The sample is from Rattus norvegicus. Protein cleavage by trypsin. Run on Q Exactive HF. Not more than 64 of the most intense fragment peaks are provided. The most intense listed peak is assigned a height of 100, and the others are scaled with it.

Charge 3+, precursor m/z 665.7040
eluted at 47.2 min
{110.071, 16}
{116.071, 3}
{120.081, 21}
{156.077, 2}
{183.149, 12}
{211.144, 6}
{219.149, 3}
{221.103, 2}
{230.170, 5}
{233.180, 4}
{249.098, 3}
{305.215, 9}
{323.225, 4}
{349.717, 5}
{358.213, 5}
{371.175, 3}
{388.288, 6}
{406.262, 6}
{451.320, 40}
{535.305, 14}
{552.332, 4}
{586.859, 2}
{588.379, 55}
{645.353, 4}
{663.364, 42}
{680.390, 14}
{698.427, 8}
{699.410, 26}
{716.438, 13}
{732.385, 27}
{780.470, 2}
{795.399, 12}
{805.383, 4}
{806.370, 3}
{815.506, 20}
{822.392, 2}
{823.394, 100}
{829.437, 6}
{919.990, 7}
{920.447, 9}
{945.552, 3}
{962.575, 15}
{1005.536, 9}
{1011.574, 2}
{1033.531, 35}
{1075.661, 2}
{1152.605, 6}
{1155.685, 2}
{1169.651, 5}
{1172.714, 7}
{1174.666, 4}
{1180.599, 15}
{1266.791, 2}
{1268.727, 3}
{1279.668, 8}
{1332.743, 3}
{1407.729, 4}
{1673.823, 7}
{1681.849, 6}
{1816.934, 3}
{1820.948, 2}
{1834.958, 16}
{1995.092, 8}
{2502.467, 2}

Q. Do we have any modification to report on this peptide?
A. Yes, it carries a TMTpro tag on the N-terminus, carbamidomethylation on C4 and a TMTpro tag on K11.

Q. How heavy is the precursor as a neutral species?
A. The value is 1994.090 Da, the product of (m/z − 1.00728) and 3.

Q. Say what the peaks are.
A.
b4	823.394
y2	588.379
b3	663.364
y1	451.320
b6	1033.531
y3-17	699.410
immonium F	120.081
y4	815.506
immonium H	110.071
b7	1180.599
y5	962.575
b2	535.305
y3	716.438
a4	795.399
int PL-28	183.149
a6	1005.536
whole tag	305.215
b5	920.447
b8	1279.668
parent	1995.092
y3-18	698.427
y7	1172.714
b1	406.262
a7	1152.605
int PL	211.144
int PLF	358.213
b9	1407.729
b3-18	645.353
b4-18	805.383
int C(+57.02)PL	371.175
b4-17	806.370
y8	1332.743
y5-17	945.552
y6	1075.661
y7^2+	586.859
y7-17	1155.685

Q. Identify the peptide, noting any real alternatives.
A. (+304.21)-TEQC(+57.02)PLFVQHK(+304.21)
Probability: 99%
Next best: n/a

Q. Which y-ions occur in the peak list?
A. y1, y2, y3, y4, y5, y6, y7 and y8.